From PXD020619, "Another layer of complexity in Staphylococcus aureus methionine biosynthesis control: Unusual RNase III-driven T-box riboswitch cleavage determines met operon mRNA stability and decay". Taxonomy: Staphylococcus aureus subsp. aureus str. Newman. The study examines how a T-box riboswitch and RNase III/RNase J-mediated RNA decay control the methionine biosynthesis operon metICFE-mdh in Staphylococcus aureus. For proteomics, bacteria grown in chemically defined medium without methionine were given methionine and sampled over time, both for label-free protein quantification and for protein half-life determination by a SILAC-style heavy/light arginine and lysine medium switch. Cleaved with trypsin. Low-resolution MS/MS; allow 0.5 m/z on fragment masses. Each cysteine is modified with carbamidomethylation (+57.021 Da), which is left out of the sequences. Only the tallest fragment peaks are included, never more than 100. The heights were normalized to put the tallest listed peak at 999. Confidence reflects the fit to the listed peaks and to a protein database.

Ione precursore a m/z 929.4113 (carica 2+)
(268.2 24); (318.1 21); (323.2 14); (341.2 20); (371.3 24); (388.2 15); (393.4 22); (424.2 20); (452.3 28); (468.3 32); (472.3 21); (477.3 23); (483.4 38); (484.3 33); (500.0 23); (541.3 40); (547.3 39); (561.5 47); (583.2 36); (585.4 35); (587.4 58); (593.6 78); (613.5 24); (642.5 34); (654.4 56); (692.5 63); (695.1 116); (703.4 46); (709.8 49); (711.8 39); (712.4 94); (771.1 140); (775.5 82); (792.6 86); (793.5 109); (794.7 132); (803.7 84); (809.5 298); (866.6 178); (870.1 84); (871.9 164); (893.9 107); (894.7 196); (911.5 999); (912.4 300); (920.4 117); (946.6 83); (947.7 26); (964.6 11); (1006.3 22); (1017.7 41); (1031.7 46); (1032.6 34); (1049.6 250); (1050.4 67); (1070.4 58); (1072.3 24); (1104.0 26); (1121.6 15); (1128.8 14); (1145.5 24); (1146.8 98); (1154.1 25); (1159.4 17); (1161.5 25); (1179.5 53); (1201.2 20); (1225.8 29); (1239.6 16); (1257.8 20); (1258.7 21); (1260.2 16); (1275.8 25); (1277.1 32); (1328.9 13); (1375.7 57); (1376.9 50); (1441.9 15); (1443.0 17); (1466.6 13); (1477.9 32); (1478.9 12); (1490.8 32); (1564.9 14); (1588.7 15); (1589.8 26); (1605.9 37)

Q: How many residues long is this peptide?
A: Number of residues: 16.

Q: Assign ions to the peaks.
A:
* 468.3 = b4
* 483.4 = y4
* 583.2 = b5
* 712.4 = b6 or y6
* 794.7 = y14-H2O++
* 803.7 = y14++
* 809.5 = y7
* 871.9 = y15++
* 920.4 = prec-H2O++
* 946.6 = y8
* 947.7 = y8 isotope
* 1031.7 = b9-H2O
* 1049.6 = b9
* 1050.4 = b9 isotope
* 1146.8 = y10
* 1257.8 = y11-H2O
* 1258.7 = y11-NH3
* 1275.8 = y11
* 1375.7 = b12
* 1477.9 = y13
* 1478.9 = y13 isotope
* 1490.8 = b13
* 1589.8 = b14
* 1605.9 = y14

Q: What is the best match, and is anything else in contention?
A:
- DHQSDESIHPNDDVNK(+8) (confidence 99%)